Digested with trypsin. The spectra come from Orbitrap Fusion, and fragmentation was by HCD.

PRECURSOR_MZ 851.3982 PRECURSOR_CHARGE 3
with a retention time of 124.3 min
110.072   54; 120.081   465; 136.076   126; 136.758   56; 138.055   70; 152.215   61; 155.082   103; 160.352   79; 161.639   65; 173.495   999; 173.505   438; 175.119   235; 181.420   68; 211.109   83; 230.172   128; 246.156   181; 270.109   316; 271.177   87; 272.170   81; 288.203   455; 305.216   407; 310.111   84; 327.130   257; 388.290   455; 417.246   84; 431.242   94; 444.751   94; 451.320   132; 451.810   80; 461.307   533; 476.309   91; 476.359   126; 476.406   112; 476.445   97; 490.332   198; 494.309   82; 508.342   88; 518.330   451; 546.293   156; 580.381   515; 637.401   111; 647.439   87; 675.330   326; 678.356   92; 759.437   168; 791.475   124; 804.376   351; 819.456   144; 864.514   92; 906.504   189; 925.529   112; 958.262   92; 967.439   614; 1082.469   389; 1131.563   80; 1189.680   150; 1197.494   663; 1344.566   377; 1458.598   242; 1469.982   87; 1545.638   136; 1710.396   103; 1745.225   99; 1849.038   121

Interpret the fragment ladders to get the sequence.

Precursor m/z 851.3982 at 3+ works out to 2551.173 Da neutral mass.

In the y series, reading runs from the C-terminus and begins at water plus a proton (19.018):
y1 175.119: +156.101 = R
y2 288.203: +113.084 = L/I
y3 417.246: +129.043 = E
y4 546.293: +129.047 = E
y5 675.330: +129.037 = E
y6 804.376: +129.046 = E
y7 967.439: +163.063 = Y
y8 1082.469: +115.030 = D
y9 1197.494: +115.025 = D
y10 1344.566: +147.072 = F
y11 1458.598: +114.032 = N
y12 1545.638: +87.040 = S
From: last y ion; to: whole peptide (MH+); difference: 1006.54 = a gap that this step does not resolve

The b-ion series, read from the N-terminus, with a start of 1.007 (one proton):
b2 580.381: +579.374 = maybe F + K(+304.21); order not shown
b3 637.401: +57.020 = G
b5 791.475: +154.074 = maybe G + P; order not shown
b6 906.504: +115.029 = D

The complement of y 1545.638 lies 101.05 from b 906.504: T

These steps get as far as <579.374>G<154.074>DTSNFDDYEEEELR, leaving the gaps open. Mass does not tell L from I, so L stands for either.

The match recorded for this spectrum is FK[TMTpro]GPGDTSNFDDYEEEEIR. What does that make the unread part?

579.374 Da is FK[TMTpro], whose residues add up to 579.371.
154.074 Da is PG, whose residues add up to 154.074.
The peptide's calculated mass is 2551.168 Da.

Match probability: 99%
Peaks accounted for: 1197.494 (y9), 967.439 (y7), 580.381 (b2), 120.081 (Imm-F), 288.203 (y2), 305.216 (intact tag), 1082.469 (y8), 1344.566 (y10), 804.376 (y6), 675.330 (y5), 270.109 (PGD internal), 327.130 (GPGD internal), 1458.598 (y11), 175.119 (y1), 490.332 (K[TMTpro]G internal), 906.504 (b6), 546.293 (y4), 1545.638 (y12), 136.076 (Imm-Y), 791.475 (b5), 637.401 (b3), 155.082 (GP internal), 444.751 (b6-18^2+), 678.356 (b10^2+), 271.177 (y2-17), 417.246 (y3)